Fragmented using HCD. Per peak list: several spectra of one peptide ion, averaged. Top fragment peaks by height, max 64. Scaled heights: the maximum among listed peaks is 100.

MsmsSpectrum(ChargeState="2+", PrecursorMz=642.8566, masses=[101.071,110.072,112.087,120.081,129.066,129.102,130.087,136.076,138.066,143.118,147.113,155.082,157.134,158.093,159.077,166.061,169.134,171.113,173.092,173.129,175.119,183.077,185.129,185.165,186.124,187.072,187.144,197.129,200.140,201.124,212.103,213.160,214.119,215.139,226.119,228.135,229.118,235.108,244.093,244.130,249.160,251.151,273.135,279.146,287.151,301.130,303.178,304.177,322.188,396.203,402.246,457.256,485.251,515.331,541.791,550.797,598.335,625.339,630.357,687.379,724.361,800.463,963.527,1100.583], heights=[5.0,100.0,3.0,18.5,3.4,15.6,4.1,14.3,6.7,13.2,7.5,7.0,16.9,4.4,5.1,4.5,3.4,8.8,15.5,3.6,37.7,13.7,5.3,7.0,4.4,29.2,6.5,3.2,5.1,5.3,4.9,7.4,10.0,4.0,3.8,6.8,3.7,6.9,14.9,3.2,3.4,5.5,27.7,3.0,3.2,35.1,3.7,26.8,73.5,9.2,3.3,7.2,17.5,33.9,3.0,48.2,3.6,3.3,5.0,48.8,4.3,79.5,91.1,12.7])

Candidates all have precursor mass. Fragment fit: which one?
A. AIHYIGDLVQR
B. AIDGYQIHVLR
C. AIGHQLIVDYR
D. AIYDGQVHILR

Candidate A: AIHYIGDLVQR. Matched fragment ions of the b and y series: 14 for A, 4 for B, 4 for C and 4 for D.

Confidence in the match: secure
Ions assigned: 110.072 is imm H, 963.527 is y8, 800.463 is y7, 322.188 is b3, 687.379 is y6, 550.797 is y9(2+), 175.119 is y1, 301.130 is HY internal, 515.331 is y4, 273.135 is HY-CO internal, 304.177 is b3-H2O, 485.251 is b4, 157.134 is a2, 136.076 is imm Y, 143.118 is IG-CO internal, 1100.583 is y9, 171.113 is IG internal, 213.160 is LV internal, 457.256 is a4, 185.165 is LV-CO internal, 228.135 is VQ internal, 251.151 is IH internal, 185.129 is b2, 201.124 is DL-CO internal, 200.140 is VQ-CO internal, 630.357 is y5, 101.071 is imm Q, 158.093 is y1-NH3, 303.178 is y2, 229.118 is DL internal, 598.335 is b5, 402.246 is y3, 112.087 is imm R-NH3, 541.791 is y9-H2O(2+)